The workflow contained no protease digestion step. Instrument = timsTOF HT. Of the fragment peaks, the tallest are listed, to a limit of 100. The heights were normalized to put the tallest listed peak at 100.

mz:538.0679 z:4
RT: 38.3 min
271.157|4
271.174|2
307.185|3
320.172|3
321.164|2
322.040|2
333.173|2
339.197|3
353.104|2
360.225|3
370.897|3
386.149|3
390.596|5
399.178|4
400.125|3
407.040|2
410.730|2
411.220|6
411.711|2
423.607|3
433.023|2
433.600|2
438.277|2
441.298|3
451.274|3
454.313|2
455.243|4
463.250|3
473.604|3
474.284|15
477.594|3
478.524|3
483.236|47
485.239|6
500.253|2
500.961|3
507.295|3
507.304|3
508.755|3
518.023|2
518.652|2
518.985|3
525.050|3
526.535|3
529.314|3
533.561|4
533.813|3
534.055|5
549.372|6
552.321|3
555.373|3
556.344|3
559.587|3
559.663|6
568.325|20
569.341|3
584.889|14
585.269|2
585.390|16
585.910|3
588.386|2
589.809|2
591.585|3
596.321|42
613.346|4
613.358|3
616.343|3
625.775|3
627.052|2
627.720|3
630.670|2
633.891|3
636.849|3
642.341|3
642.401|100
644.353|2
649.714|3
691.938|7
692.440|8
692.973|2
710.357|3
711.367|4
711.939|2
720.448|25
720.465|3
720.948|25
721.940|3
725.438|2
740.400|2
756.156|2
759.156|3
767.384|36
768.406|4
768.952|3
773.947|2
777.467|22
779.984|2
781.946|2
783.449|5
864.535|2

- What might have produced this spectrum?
  RYYLNGVDALRLKLWLR
Chance of being right: 99%
Could also be: none

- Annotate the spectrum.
    271.174 y(2)-17
  320.172 b(2)
  454.313 internal-ALRL
  455.243 a(3)
  474.284 y(3)
  483.236 b(3)
  518.652 y(13)(3+)
  518.985 y(13)(3+) isotope
  533.561 precursor-18(4+)
  533.813 precursor-17(4+)
  549.372 y(8)(2+)
  556.344 y(14)(3+)
  568.325 a(4)
  584.889 y(9)(2+)
  585.390 y(9)(2+) isotope
  596.321 b(4)
  633.891 y(10)-17(2+)
  642.401 y(10)(2+)
  691.938 y(11)(2+)
  692.440 y(11)(2+) isotope
  711.939 y(12)-17(2+)
  720.448 y(12)(2+)
  720.948 y(12)(2+) isotope
  767.384 b(6)
  768.952 y(13)-17(2+)
  777.467 y(13)(2+)
  781.946 b(13)(2+)

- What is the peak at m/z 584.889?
  Ion y(9)(2+) is the peak at m/z 584.889: the last 9 residues (ALRLKLWLR), charge 2+.

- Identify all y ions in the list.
  y3, y8, y9, y10, y11, y12, y13 and y14.